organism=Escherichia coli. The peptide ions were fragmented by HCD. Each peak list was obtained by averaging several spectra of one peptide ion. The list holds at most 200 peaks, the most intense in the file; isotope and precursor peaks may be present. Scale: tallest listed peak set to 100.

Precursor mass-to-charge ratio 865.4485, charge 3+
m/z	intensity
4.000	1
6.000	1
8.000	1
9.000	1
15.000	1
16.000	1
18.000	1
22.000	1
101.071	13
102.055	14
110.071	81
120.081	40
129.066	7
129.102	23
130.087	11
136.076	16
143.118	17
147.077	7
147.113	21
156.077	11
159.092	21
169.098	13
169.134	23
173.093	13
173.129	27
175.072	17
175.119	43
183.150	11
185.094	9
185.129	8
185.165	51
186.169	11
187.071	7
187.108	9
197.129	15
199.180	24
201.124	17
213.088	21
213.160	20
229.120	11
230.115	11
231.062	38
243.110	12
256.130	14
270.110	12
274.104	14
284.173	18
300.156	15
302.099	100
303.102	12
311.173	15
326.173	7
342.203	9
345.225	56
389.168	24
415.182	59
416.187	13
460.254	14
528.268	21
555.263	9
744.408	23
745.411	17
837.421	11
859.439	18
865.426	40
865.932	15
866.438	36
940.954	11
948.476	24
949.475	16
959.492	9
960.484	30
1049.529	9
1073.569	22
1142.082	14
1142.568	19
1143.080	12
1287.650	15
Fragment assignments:
ion	m/z
y1 +R	175.12
y3 +GI	345.23
y4 +N(deam)	460.25
y7 +GLN	744.41
y8 +D	859.44
y9 +T	960.48
y10 +I	1073.57
y12 +DV	1287.65
b2 +DD	231.06
b3 +A	302.10
b4 +I	415.18
b5 +I	528.27
a3	274.10
int(DAI)	300.16
int(PVN)	311.17
int(LDP)	326.17
int(ILD)	342.20
immonium Q	101.07
b3 M+1	303.10
b4 M+1	416.19
y7 M+1	745.41
Assignment: DDAIIILDPVNQDVITDGLNN(deam)GIR
Certainty: 0.98
PTMs: deamidation on N21
Molecular formula: C111H184N30O41
Theoretical neutral mass: 2593.3235 Da
Intensity explained: 38%
Cleavages seen: 12 of 23
Protein: Aspartate-semialdehyde dehydrogenase (asd, P0A9Q9)